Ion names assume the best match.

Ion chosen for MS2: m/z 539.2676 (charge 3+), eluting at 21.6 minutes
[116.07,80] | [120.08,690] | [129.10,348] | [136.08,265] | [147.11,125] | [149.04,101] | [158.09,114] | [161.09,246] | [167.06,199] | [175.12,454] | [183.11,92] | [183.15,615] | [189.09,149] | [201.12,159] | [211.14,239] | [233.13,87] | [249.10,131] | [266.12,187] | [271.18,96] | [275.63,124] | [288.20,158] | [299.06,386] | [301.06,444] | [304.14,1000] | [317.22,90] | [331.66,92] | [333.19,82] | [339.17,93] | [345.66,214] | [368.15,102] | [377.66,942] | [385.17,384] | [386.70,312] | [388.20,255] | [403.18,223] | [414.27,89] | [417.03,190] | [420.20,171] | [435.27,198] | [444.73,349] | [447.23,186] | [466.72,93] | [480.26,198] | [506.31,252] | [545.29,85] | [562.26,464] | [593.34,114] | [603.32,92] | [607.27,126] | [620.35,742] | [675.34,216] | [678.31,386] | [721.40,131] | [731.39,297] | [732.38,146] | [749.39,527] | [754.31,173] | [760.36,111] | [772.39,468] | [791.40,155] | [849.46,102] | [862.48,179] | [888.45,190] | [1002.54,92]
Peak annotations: 175.12 y1 +R, 288.20 y2 +I, 435.27 y3 +F, 506.31 y4 +A, 620.35 y5 +N, 749.39 y6 +E, 862.48 y7 +I, 266.12 b2 +HQ, 403.18 b3 +H, 275.63 b4^2+ +F, 607.27 b5 +G, 304.14 b5^2+, 754.31 b6 +M[Oxidation], 377.66 b6^2+, 158.09 y1-NH3, 271.18 y2-NH3, 603.32 y5-NH3, 731.39 y6-H2O, 1002.54 y9-CH4SO, 249.10 b2-NH3, 385.17 b3-H2O, 120.08 imm(F)
Peptide: HQHFGM[Oxidation]IENAFIR
Assignment confidence: 0.99
Elemental formula: C72H106N22O19S | Precursor mass error: +5.2 ppm | Observed mass: 1614.781 Da
Looks chimeric with: SVKVTTDIPLDSNAR, charge 3, m/z 539.30; its peaks: 414.27 b4, 447.23 y4, 562.26 y5, 675.34 y6, 772.39 y7

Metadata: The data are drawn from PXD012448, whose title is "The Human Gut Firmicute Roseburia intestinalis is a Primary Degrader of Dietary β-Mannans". The sample material stems from Roseburia intestinalis L1-82. The enzyme used for digestion was trypsin. Instrument and fragmentation method: Q Exactive, HCD.